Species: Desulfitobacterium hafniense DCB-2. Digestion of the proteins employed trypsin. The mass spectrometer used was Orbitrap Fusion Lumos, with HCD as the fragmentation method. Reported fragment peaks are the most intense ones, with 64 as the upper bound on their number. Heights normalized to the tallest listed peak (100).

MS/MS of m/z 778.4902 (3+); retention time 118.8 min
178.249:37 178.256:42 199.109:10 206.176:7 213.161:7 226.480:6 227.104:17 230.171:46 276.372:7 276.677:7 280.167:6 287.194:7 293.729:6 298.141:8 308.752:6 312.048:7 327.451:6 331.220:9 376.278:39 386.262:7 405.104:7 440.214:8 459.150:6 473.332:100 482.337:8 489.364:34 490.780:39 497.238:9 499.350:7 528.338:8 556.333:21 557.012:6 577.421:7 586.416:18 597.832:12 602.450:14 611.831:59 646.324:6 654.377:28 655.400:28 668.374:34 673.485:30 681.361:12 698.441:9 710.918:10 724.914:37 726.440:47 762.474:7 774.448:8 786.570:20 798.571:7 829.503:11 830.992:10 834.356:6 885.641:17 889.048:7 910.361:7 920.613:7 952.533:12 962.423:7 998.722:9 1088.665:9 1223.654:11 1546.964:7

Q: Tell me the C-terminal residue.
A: Lysine (K).

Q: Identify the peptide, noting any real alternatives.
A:
#1 [TMT6plex]-DYK[TMT6plex]DQNLLVLAILK[TMT6plex] - 0.99

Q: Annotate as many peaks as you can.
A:
cleaved tag 230.171
y1 376.278
y2 489.364
b4++ 490.780
y3 602.450
b6++ 611.831
b7++ 668.374
y4 673.485
b8++ 724.914
b9++ 774.448
y5 786.570
b10++ 830.992
y6 885.641
y7 998.722

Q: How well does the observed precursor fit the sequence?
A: The expected m/z is 778.4852, making the error +6.4 ppm.

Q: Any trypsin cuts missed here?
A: 1 (after K3).

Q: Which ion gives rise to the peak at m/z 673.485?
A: m/z 673.485 represents y4, namely the last 4 residues (AILK), charge 1+.